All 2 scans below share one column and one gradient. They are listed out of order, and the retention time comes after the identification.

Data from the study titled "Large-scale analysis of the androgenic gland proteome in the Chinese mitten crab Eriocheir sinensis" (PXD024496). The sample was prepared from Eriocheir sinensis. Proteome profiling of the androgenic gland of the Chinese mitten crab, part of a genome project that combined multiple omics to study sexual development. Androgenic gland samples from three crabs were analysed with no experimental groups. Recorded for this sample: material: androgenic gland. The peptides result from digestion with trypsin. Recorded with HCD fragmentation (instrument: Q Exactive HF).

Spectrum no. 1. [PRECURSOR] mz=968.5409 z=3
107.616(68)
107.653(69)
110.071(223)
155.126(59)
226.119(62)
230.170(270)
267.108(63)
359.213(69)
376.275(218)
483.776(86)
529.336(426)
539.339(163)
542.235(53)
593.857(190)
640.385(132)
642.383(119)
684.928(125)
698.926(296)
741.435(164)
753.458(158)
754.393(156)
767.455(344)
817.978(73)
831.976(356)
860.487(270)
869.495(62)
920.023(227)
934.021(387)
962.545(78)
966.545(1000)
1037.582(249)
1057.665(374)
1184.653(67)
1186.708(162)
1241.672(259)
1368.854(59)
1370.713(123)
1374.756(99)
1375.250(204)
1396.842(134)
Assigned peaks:
376.28	y1 +K[TMT6plex]
539.34	y2 +Y
640.39	y3 +T
741.44	y4 +T
869.50	y5 +Q
966.55	y6 +P
483.78	y6^2
1037.58	y7 +A
1184.65	y8 +F
1241.67	y9 +G
1370.71	y10 +E
754.39	y11^2 +H
359.21	b1 +[TMT6plex]-E
1057.67	b5
529.34	b5^2
1186.71	b6 +E
593.86	b6^2
642.38	b7^2 +P
1396.84	b8 +L
698.93	b8^2
767.46	b9^2 +H
831.98	b10^2 +E
860.49	b11^2 +G
934.02	b12^2 +F
1368.85	a8
962.55	prec-18^3
226.12	int PQ
267.11	int HE
110.07	Imm-H
230.17	cleaved tag
Rank 1: [TMT6plex]-ELK[TMT6plex]LDEPLHEGFAPQTTYK[TMT6plex], 0.99
Eluted at 41.2 min

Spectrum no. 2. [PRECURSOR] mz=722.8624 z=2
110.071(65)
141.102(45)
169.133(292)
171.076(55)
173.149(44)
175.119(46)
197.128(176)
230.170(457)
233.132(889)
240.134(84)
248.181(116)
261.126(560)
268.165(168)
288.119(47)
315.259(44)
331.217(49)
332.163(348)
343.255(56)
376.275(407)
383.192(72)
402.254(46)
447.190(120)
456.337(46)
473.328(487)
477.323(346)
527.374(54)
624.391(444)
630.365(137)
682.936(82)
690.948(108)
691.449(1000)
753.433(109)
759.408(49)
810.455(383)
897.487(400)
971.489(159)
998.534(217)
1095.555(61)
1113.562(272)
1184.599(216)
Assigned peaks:
376.28	y1 +K[TMT6plex]
477.32	y2 +T
624.39	y3 +F
753.43	y4 +E
810.46	y5 +G
897.49	y6 +S
998.53	y7 +T
1113.56	y8 +D
1184.60	y9 +A
261.13	b2 +M[Oxidation]L
332.16	b3 +A
447.19	b4 +D
1095.56	y8-18
197.13	b2-64
268.17	b3-64
383.19	b4-64
233.13	a2
288.12	int ADT
230.17	cleaved tag
Rank 1: M[Oxidation]LADTSGEFTK[TMT6plex], 0.99
Eluted at 25.7 min